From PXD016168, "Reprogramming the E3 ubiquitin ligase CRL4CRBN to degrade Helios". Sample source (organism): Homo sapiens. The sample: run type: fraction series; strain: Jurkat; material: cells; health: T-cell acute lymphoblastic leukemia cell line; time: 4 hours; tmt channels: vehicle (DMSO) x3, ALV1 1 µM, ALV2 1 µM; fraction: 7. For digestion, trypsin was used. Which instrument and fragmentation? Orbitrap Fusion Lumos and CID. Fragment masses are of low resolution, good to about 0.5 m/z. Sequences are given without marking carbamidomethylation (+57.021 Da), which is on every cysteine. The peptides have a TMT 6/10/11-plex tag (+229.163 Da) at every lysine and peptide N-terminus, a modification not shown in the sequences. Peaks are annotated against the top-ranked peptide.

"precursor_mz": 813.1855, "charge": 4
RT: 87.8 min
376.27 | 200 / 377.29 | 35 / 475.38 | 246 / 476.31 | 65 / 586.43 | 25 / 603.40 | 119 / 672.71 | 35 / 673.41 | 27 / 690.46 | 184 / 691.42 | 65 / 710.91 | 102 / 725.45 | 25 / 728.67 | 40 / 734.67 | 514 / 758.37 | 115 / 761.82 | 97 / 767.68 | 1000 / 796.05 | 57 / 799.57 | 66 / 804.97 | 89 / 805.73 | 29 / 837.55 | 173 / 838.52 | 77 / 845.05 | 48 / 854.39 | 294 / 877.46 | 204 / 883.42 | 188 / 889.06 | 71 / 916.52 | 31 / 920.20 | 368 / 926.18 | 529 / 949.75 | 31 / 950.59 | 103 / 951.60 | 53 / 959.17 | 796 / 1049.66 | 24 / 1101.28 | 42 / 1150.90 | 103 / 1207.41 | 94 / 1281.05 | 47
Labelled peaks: 376.27 y(1); 475.38 y(2); 603.40 y(3); 690.46 y(4); 837.55 y(5); 950.59 y(6); 1049.66 y(7); 889.06 y(22)+++; 1101.28 b(18)++; 734.67 b(18)+++; 1150.90 b(19)++; 767.68 b(19)+++; 1207.41 b(20)++; 854.39 b(21)+++; 959.17 b(24)+++; 673.41 y(4)-NH3; 710.91 b(17)+++ or y(11)++; 877.46 b(22)-H2O+++ or b(22)-NH3+++; 377.29 y(1) M+1; 476.31 y(2) M+1; 691.42 y(4) M+1; 838.52 y(5) M+1; 951.60 y(6) M+1
Peptide matches:
* NLEQQVNHSQQGHTNANAVLFSQVK (90%)
Mods: only the fixed ones | Formula: C134[13C]8H227N41[15N]2O44 | Calculated monoisotopic mass: 3248.7056 Da | Explained intensity: 72% | Taxon: Homo sapiens | Stretches of unproven order: N1-E3, Q4-A18